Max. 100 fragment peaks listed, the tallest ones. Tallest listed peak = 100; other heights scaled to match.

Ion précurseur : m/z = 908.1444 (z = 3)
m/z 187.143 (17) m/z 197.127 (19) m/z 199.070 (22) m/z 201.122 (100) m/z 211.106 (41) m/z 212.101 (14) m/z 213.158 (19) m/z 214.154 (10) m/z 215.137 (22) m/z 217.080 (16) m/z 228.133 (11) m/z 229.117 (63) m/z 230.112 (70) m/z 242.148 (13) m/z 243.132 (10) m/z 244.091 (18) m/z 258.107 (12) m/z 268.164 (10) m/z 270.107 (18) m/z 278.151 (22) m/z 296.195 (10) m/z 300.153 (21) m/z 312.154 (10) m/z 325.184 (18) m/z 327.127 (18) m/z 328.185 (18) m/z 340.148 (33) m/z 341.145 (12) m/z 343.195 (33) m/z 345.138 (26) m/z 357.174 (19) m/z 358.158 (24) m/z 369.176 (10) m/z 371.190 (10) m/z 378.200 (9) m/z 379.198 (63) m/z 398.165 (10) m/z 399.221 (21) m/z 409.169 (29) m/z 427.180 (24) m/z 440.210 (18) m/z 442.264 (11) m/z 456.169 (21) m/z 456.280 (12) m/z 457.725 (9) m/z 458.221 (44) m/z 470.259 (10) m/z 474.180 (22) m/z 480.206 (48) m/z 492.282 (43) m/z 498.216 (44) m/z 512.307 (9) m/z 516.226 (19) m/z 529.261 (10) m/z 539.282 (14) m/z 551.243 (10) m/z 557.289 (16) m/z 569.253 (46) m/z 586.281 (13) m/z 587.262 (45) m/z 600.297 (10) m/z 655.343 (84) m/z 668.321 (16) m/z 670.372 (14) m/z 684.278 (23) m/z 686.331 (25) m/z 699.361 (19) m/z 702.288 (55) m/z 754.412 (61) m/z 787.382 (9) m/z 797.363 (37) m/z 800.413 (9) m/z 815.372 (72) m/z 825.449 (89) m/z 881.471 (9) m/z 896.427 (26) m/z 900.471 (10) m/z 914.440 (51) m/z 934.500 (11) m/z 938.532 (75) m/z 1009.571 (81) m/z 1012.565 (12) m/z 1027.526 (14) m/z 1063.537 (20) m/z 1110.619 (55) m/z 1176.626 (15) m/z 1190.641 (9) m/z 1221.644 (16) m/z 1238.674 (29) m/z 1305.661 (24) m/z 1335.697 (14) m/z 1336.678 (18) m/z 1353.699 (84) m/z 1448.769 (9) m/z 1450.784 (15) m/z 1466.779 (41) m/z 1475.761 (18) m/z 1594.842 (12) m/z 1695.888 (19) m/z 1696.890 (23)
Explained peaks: {"y2 +MK": 278.151, "y3 +T": 379.198, "y4 +L": 492.282, "y5 +Y": 655.343, "y6 +V": 754.412, "y7 +A": 825.449, "y8 +L": 938.532, "y9 +A": 1009.571, "y10 +T": 1110.619, "y11 +Q": 1238.674, "y12 +D": 1353.699, "y13 +I": 1466.779, "y14 +Q": 1594.842, "y15 +T": 1695.888, "b2 +EV": 229.117, "b3 +E": 358.158, "b5 +SA": 516.226, "b6 +A": 587.262, "b7 +D": 702.288, "b8 +I": 815.372, "b9 +V": 914.440, "b10 +I": 1027.526, "y11-NH3": 1221.644, "y12-H2O": 1335.697, "y12-NH3": 1336.678, "y13-H2O": 1448.769, "b2-H2O": 211.106, "b3-H2O": 340.148, "b4-H2O": 427.180, "b5-H2O": 498.216, "b6-H2O": 569.253, "b7-H2O": 684.278, "b8-H2O": 797.363, "b9-H2O": 896.427, "a2": 201.122, "a8": 787.382, "internal IT-CO": 187.143, "internal IT-H2O": 197.127, "internal ES-H2O": 199.070, "internal TQ-H2O": 212.101, "internal IV": 213.158, "internal QI-CO": 214.154, "internal IT": 215.137, "internal ES": 217.080, "internal TQ": 230.112, "internal QI": 242.148, "internal DQ": 244.091, "internal AAD": 258.107, "internal ADI": 300.153, "internal ITQ-H2O": 325.184, "internal DQT-H2O": 327.127, "internal DIV": 328.185, "internal ITQ": 343.195, "internal DQT": 345.138, "internal QID": 357.174, "internal AADI": 371.190, "internal YLT": 378.200, "internal ADIV": 399.221, "internal VITQ": 442.264, "internal ITQI": 456.280, "internal TQID": 458.221, "y15 M+1": 1696.890}
Rank 1: EVESAADIVITQIDQTALAVYLTMK (confidence 0.99)
PTMs: none
Monoisotopic mass: 2721.4146 Da
Precursor error: -1.2 ppm
Backbone bonds with an ion: 21 of 24
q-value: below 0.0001
From protein: Tripeptidyl-peptidase 2 (TPP2, A0A671TKE1)

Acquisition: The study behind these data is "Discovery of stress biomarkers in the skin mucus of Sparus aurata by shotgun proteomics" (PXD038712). In terms of species, the sample is from Sparus aurata. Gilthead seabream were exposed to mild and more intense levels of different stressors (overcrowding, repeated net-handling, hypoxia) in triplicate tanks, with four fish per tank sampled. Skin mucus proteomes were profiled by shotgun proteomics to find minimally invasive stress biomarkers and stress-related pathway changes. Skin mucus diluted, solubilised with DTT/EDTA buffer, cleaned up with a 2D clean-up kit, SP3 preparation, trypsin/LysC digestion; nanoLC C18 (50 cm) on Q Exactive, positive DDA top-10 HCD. Recorded for this sample: material: skin mucus; treatment: hypoxia. Proteolysis was carried out with trypsin. Instrument: Q Exactive.